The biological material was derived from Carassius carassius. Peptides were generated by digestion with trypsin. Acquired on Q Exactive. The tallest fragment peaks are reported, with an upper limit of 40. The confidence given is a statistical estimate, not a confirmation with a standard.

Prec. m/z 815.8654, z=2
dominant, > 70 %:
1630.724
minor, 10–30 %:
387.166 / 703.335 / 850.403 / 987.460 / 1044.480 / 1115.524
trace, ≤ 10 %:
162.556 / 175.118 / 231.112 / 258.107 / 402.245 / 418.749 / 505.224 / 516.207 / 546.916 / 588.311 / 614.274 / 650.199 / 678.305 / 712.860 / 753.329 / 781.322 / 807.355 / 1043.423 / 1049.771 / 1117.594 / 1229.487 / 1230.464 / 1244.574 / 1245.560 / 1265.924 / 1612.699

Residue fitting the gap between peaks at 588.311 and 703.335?
Taking the difference yields 115.024, in agreement with aspartate (D), residue mass 115.027.

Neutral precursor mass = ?
Multiplying (m/z − 1.00728) by 2 gives a neutral mass of 1629.716 Da.

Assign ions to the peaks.
y1+ +R	175.118
y3+ +NI	402.245
y5+ +AD	588.311
y6+ +D	703.335
y7+ +F	850.403
y8+ +H	987.460
y9+ +G	1044.480
y10+ +A	1115.524
y11+ +E	1244.574
b3+ +[Gln->pyro-Glu]-QFQ	387.166
b4+ +E	516.207
b7+ +AGH	781.322
b9+ +FD	1043.423
b11+ +AD	1229.487
y11-NH3++	614.274
y12-NH3++	678.305
a2+	231.112
a7+	753.329
precursor-NH3++	807.355
precursor+	1630.724
internal-QE	258.107

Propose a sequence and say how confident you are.
[Gln->pyro-Glu]-QFQEAGHFDADNIR
Confidence: 99%

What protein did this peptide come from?
Spectrin alpha chain, non-erythrocytic 1 isoform X1 (sptan1, A0A6P6IX35, Carassius auratus), residues 743 to 756; the same sequence is also encoded elsewhere (other genes: 1).

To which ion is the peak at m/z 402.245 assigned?
Ion y3+ is the peak at m/z 402.245: the last 3 residues (NIR), charge 1+.